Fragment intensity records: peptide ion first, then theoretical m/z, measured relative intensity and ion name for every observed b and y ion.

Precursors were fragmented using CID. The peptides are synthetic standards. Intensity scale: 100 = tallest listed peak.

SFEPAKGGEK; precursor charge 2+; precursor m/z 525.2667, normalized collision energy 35
235.1077|27 [b(2)] 343.6952|8 [y(7)²⁺] 364.1503|10 [b(3)] 390.1983|9 [y(4)] 408.2165|9 [y(8)²⁺] 481.7507|4 [y(9)²⁺] 518.2933|3 [y(5)] 589.3304|4 [y(6)] 660.3351|1 [b(6)] 686.3832|100 [y(7)]
774.3781|1 [b(8)] 815.4258|23 [y(8)] 903.4207|13 [b(9)]

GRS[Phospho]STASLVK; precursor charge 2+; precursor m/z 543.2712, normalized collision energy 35
214.1299|13 [b(2)] 246.1812|49 [y(2)] 285.1076|1 [b(5)²⁺] 309.6947|1 [y(6)²⁺] 353.2107|11 [y(7)²⁺] 359.2653|18 [y(3)] 364.1422|5 [b(7)²⁺] 381.1282|24 [b(3)] 420.6842|10 [b(8)²⁺] 436.7099|5 [y(8)²⁺]
446.2973|39 [y(4)] 468.1602|5 [b(4)] 470.2184|14 [b(9)²⁺] 514.7604|16 [y(9)²⁺] 517.3344|27 [y(5)] 569.2079|6 [b(5)] 618.3821|18 [y(6)] 640.2451|19 [b(6)] 705.4141|57 [y(7)] 727.2770|9 [b(7)]
840.3611|48 [b(8)] 872.4125|24 [y(8)] 939.4296|100 [b(9)]

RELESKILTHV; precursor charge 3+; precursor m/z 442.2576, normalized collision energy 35
255.1452|8 [y(2)] 286.1510|3 [b(2)] 291.6841|6 [y(5)²⁺] 356.1928|15 [y(3)] 372.2060|3 [b(6)²⁺] 399.2350|100 [b(3)] 428.7480|12 [b(7)²⁺] 469.2769|24 [y(4)] 485.2900|4 [b(8)²⁺] 520.3110|3 [y(9)²⁺]
528.2776|75 [b(4)] 535.8138|10 [b(9)²⁺] 582.3610|35 [y(5)] 584.8323|2 [y(10)²⁺] 604.3433|35 [b(10)²⁺] 615.3097|17 [b(5)] 743.4046|12 [b(6)]

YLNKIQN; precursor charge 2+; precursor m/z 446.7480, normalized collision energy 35
133.0608|5 [y(1)] 261.1194|5 [y(2)] 277.1547|39 [b(2)] 365.2163|1 [y(6)²⁺] 374.2034|4 [y(3)] 380.7213|11 [b(6)²⁺] 391.1976|5 [b(3)] 502.2984|6 [y(4)] 519.2925|5 [b(4)] 616.3413|100 [y(5)]
632.3766|8 [b(5)] 729.4254|5 [y(6)] 760.4352|29 [b(6)]

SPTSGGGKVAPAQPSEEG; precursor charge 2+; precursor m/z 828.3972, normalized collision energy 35
421.1565|1 [y(4)] 470.2484|2 [b(11)²⁺] 518.2093|69 [y(5)] 556.7828|3 [y(11)²⁺] 618.3226|1 [b(14)²⁺] 646.2679|6 [y(6)] 661.8386|3 [b(15)²⁺] 672.3311|7 [b(8)] 685.8309|1 [y(15)²⁺] 717.3050|7 [y(7)]
726.3599|15 [b(16)²⁺] 736.3548|2 [y(16)²⁺] 771.3995|16 [b(9)] 784.8812|3 [y(17)²⁺] 790.8812|23 [b(17)²⁺] 814.3577|40 [y(8)] 842.4366|66 [b(10)] 885.3948|14 [y(9)] 939.4894|2 [b(11)] 984.4633|3 [y(10)]
1010.5266|10 [b(12)] 1112.5582|1 [y(11)] 1138.5851|100 [b(13)] 1169.5797|3 [y(12)] 1226.6012|2 [y(13)] 1283.6227|3 [y(14)] 1322.6699|1 [b(15)] 1370.6547|2 [y(15)]

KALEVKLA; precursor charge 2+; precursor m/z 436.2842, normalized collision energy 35
200.1394|7 [b(2)] 203.1390|33 [y(2)] 313.2234|6 [b(3)] 331.2340|16 [y(3)] 335.2183|1 [b(6)²⁺] 336.7182|3 [y(6)²⁺] 391.7604|100 [b(7)²⁺] 430.3024|15 [y(4)] 442.2660|6 [b(4)] 541.3344|36 [b(5)]
559.3450|15 [y(5)] 669.4294|69 [b(6)] 672.4291|36 [y(6)] 743.4662|55 [y(7)]

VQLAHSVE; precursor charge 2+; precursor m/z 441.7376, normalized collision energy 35
148.0604|18 [y(1)] 228.1343|48 [b(2)] 247.1288|1 [y(2)] 318.6768|3 [b(6)²⁺] 334.1609|2 [y(3)] 341.2183|13 [b(3)] 368.2110|15 [b(7)²⁺] 392.2034|29 [y(7)²⁺] 412.2554|3 [b(4)] 471.2198|6 [y(4)]
542.2569|20 [y(5)] 549.3143|5 [b(5)] 636.3464|4 [b(6)] 655.3409|100 [y(6)] 735.4148|43 [b(7)] 783.3995|4 [y(7)]